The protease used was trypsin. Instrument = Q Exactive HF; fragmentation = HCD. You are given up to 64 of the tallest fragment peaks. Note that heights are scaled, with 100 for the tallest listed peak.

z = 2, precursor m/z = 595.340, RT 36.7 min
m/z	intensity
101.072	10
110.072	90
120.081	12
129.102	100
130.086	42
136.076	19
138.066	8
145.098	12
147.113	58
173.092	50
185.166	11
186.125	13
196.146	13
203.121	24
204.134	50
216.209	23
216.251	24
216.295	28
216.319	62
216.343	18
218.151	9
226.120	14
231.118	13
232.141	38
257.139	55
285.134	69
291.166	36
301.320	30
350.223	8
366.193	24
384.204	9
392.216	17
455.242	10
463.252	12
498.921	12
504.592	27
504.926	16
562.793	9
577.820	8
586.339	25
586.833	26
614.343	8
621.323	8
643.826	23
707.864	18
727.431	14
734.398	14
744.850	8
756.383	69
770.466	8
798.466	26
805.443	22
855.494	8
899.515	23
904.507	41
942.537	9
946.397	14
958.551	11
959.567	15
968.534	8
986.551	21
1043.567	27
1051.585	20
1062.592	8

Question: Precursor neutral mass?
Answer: By the relation M = (m/z − 1.00728) × 2, M is 1188.665 Da.

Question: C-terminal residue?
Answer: K, lysine.

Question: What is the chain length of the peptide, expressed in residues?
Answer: 11 amino acid residues.

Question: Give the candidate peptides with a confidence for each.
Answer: MVIRNIATSGK
Conf.: very strong, 99%

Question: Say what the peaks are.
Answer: y1-H2O 129.102, y1-NH3 130.086, y1 147.113, y2-H2O 186.125, a2 203.121, y2 204.134, b2 231.118, y3 291.166, y4 392.216, y5 463.252, precursor-H2O++ 586.339, precursor-NH3++ 586.833, b5 614.343, b6 727.431, b7 798.466, b8 899.515, y9-NH3 942.537, a9 958.551, y9 959.567, b9-H2O 968.534, b9 986.551, b10 1043.567
Probable second peptide in the scan: HFVALSTNTAK/2 at m/z 594.82, with y2 218.151, b2 285.134, b3 384.204, b4 455.242, y6 621.323, y8 805.443, y9 904.507, y10 1051.585